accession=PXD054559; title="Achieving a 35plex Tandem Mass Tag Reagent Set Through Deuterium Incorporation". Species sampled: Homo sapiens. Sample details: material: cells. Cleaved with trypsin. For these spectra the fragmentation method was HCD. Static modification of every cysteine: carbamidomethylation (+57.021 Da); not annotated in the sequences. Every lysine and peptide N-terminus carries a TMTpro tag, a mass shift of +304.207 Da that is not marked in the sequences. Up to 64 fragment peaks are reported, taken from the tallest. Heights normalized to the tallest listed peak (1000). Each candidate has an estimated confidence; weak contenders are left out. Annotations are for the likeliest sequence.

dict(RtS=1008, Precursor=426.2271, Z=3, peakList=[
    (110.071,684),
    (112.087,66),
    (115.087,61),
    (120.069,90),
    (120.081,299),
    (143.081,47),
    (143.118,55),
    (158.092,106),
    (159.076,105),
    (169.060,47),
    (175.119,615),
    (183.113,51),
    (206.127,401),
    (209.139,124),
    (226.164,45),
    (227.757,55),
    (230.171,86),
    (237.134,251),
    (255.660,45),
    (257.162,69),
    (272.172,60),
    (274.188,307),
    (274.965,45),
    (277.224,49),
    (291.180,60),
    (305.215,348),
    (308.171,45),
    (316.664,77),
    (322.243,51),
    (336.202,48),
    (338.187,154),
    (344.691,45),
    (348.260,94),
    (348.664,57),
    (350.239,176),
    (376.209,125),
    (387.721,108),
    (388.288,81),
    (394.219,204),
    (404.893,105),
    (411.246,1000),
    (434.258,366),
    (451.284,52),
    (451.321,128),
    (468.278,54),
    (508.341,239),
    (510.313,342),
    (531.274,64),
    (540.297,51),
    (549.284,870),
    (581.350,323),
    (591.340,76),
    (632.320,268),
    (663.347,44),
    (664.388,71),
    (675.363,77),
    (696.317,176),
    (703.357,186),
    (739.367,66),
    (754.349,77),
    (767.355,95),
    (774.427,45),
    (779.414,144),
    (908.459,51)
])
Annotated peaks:
ion	m/z
y_1 +R	175.119
y_2 +V	274.188
y_3 +H	411.246
y_3²⁺	206.127
y_4 +V	510.313
y_4²⁺	255.660
y_5 +A	581.350
y_5²⁺	291.180
b_1 +E	434.258
b_2 +D	549.284
b_3 +M(+15.99)	696.317
b_4 +A	767.355
y_1-NH3	158.092
y_2-NH3	257.162
y_3-NH3	394.219
y_6-CH4SO	664.388
y_7-CH4SO	779.414
b_2-H2O	531.274
b_3-CH4SO	632.320
b_4-CH4SO	703.357
p-CH4SO³⁺	404.893
internal VH-CO	209.139
internal VH	237.134
internal AVH	308.171
internal VHV	336.202
Imm-H	110.071
Imm-R-NH3	112.087
tag ion	305.215
Candidate peptides:
#1 EDM(+15.99)AVHVR - 0.99
Molecular formula: C47[13C]7H90N14[15N]2O17S
Monoisotopic mass: 1275.6566 Da
Error: +2.2 ppm
Matched intensity: 71%
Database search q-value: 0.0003
Protein match: E3 ubiquitin-protein ligase HUWE1 (HUWE1, Q7Z6Z7)
Protein's organism: Homo sapiens
Residues whose order the peaks leave open: none